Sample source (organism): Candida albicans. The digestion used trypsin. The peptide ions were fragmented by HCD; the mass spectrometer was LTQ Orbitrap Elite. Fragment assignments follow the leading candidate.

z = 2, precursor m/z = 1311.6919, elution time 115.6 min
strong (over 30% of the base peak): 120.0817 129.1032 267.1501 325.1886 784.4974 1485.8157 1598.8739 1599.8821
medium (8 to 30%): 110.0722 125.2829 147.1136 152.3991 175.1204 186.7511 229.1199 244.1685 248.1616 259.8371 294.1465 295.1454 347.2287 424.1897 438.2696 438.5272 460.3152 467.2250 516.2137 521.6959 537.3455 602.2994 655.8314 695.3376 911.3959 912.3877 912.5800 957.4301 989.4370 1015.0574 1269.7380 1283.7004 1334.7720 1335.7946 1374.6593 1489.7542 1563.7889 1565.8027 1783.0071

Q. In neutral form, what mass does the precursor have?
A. Result 2621.369 Da; calc: (m/z − 1.00728) × 2.

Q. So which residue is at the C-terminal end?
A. The residue is lysine (K).

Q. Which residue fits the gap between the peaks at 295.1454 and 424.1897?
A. The gap is 129.0443, which matches glutamate (E), residue mass 129.0426.

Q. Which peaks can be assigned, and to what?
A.
147.1136 y1
248.1616 y2
347.2287 y3
460.3152 y4
784.4974 y7
912.5800 y8
1269.7380 y11
1485.8157 y13
1783.0071 y16
295.1454 b2
424.1897 b3
911.3959 b8
129.1032 y1-H2O
267.1501 a2
325.1886 int(PVQ)
438.2696 int(PVQI)
537.3455 int(PVQIV)
120.0817 Imm-F

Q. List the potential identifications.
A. FFETNSNAIITDDELKPVQIVTK
Conf.: secure